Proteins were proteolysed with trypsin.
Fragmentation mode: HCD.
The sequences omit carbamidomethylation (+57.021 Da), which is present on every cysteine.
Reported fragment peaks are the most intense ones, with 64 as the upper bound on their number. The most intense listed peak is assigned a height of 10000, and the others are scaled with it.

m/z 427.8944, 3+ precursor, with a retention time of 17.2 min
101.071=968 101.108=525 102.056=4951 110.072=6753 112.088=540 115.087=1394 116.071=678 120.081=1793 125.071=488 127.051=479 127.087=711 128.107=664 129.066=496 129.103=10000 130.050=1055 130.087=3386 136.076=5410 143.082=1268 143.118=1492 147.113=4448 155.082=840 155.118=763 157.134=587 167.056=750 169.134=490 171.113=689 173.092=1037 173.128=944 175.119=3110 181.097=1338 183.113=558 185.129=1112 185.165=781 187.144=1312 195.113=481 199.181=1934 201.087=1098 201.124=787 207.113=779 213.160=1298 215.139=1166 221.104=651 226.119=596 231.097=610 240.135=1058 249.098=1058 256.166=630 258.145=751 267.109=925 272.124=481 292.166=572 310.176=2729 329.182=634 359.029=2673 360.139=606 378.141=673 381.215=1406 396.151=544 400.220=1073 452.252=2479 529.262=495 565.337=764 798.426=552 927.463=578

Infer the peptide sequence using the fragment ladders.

The precursor ion (m/z 427.8944, charge 3+) has a neutral mass of 1280.661 Da.

The y series goes from the C-terminus, and its starting value is water plus a proton (19.018):
y1 147.113: +128.095 = K
y2 310.176: +163.063 = Y
y3 381.215: +71.039 = A
y4 452.252: +71.037 = A
y5 565.337: +113.085 = L/I
Intact peptide (MH+) less the final y ion: 716.33 = a gap that this step does not resolve

b ladder, read from the N-terminal end, beginning with a proton (1.007):
b2 258.145: +257.138 = maybe E + K, or R + T; order not shown
b3 329.182: +71.037 = A
b4 400.220: +71.038 = A
b5 529.262: +129.042 = E

From b 529.262, y 565.337 and the neutral mass: 188.08 = maybe G + M, or S + T; order not shown

So far the sequence reads [257.138 Da]AAE[188.08 Da]LAAYK, with masses in place of the unread parts. Mass does not tell L from I, so L stands for either.

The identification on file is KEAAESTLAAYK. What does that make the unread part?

KE accounts for the 257.138 gap (calc. 257.138).
ST accounts for the 188.08 gap (calc. 188.080).
The whole peptide comes to 1280.661 Da, against 1280.661 measured.

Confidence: confident
Peak labels: 147.113 -> y1+, 310.176 -> y2+, 381.215 -> y3+, 452.252 -> y4+, 565.337 -> y5+, 258.145 -> b2+, 329.182 -> b3+, 400.220 -> b4+, 529.262 -> b5+, 129.103 -> y1-H2O+, 130.087 -> y1-NH3+, 292.166 -> y2-H2O+, 240.135 -> b2-H2O+, 101.108 -> a1+, 256.166 -> internal-LAA, 272.124 -> internal-EAA, 102.056 -> imm E, 136.076 -> imm Y